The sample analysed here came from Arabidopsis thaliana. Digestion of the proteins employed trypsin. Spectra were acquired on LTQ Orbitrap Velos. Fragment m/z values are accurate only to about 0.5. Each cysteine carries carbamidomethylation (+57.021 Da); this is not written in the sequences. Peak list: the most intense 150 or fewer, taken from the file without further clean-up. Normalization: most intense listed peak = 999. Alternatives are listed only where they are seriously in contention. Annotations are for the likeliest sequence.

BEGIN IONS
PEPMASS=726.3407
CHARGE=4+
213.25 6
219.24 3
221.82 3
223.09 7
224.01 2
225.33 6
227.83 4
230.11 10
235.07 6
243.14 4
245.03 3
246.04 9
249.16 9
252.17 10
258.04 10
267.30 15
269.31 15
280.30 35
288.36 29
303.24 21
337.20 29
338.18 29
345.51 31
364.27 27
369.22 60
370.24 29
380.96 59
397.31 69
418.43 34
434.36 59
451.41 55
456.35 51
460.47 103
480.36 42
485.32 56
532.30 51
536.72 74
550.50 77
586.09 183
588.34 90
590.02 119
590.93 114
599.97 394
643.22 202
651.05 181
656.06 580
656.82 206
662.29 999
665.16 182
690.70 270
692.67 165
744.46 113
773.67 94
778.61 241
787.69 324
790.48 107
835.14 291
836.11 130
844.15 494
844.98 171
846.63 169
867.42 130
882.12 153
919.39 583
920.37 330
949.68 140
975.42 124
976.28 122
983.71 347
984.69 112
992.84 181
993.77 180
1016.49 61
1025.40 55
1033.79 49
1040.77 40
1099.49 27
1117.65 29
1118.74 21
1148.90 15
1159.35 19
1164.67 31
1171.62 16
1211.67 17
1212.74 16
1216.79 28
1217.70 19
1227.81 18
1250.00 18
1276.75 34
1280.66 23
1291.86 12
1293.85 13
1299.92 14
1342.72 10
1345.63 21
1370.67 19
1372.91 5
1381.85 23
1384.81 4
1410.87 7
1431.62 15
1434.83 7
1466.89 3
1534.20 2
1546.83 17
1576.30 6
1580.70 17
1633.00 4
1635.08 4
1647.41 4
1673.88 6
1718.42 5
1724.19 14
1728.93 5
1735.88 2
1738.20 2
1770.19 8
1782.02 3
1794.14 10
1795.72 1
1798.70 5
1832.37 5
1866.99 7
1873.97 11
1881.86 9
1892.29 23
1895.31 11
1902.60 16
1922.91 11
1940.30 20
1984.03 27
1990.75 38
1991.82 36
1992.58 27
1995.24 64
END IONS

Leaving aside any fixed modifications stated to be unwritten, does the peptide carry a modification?
Yes, list oxidation on M16.

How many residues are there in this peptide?
It contains 24 residues.

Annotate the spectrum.
* 288.36 = y2
* 532.30 = y4
* 787.69 = y13++
* 844.15 = y14++
* 643.22 = b5
* 790.48 = b6
* 1016.49 = b8
* 1117.65 = b9
* 1216.79 = b10
* 665.16 = b11++
* 773.67 = b13++
* 778.61 = y13-H2O++
* 835.14 = y14-H2O++
* 1099.49 = b9-H2O
* 599.97 = b10-H2O++
* 460.47 = b7++ or y8++
* 662.29 = y17+++ or b16+++
* 919.39 = y8 or b7
* 983.71 = b16-H2O++ or y17-H2O++
* 992.84 = y17++ or b16++
* 1118.74 = b9 iso1
* 1217.70 = b10 iso1

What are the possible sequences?
- RLEDEFEPTVLSEKYM(+15.99)TGNDDEIR (99%)

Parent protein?
Transcription elongation factor SPT6 homolog (SPT6, A8MS85), residues 244 to 267 (not unique: other genes encoding it, 3).